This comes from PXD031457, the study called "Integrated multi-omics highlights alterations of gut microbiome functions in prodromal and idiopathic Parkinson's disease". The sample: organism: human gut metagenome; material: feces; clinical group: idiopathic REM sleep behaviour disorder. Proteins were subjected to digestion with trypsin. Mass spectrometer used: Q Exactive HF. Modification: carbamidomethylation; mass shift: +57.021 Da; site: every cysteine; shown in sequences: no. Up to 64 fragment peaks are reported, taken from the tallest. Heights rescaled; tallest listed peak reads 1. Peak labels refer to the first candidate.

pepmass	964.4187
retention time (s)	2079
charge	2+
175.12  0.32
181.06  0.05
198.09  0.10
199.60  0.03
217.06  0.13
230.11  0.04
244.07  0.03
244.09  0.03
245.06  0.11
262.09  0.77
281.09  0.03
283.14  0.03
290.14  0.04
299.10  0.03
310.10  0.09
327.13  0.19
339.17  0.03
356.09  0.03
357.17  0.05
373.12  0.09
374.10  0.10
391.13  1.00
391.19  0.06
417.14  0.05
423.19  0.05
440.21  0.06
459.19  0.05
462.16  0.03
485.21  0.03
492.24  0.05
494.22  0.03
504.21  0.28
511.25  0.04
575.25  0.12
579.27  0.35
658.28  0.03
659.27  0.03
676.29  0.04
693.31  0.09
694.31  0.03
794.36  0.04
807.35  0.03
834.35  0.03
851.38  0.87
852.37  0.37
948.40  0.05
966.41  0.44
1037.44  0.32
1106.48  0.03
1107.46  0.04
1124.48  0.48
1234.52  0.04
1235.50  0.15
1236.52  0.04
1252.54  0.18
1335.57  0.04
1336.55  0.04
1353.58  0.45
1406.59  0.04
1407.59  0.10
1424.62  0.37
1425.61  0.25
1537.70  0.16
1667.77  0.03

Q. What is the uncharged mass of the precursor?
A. 1926.823 Da [(m/z − 1.00728) × 2].

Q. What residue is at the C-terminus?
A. Arginine (R)

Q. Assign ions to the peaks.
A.
* 175.12 = y1 +R
* 290.14 = y2 +D
* 391.19 = y3 +T
* 492.24 = y4 +T
* 579.27 = y5 +S
* 693.31 = y6 +N
* 794.36 = y7 +T
* 851.38 = y8 +G
* 966.41 = y9 +N(deam)
* 1037.44 = y10 +A
* 1124.48 = y11 +S
* 1252.54 = y12 +Q
* 1353.58 = y13 +T
* 1424.62 = y14 +A
* 1537.70 = y15 +L
* 262.09 = b2 +M(ox)N
* 391.13 = b3 +E
* 504.21 = b4 +L
* 575.25 = b5 +A
* 676.29 = b6 +T
* 1235.50 = b12
* 834.35 = y8-NH3
* 948.40 = y9-H2O
* 1106.48 = y11-H2O
* 1107.46 = y11-NH3
* 1234.52 = y12-H2O
* 1335.57 = y13-H2O
* 1336.55 = y13-NH3
* 1406.59 = y14-H2O
* 1407.59 = y14-NH3
* 198.09 = b2-CH4SO
* 245.06 = b2-NH3
* 327.13 = b3-CH4SO
* 373.12 = b3-H2O
* 374.10 = b3-NH3
* 440.21 = b4-CH4SO
* 511.25 = b5-CH4SO
* 658.28 = b6-H2O
* 659.27 = b6-NH3
* 230.11 = int. TQ
* 244.09 = int. NE
* 339.17 = int. NEL-H2O
* 357.17 = int. NEL

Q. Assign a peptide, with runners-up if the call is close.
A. M(ox)NELATQSAN(deam)GTNSTTDR
Estimated probability: 98%
Runners-up: none

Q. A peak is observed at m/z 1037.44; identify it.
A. The peak at m/z 1037.44 is assigned to y10, which represents the last 10 residues (ANGTNSTTDR), charge 1+.

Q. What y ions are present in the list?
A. y1, y2, y3, y4, y5, y6, y7, y8, y9, y10, y11, y12, y13, y14 and y15.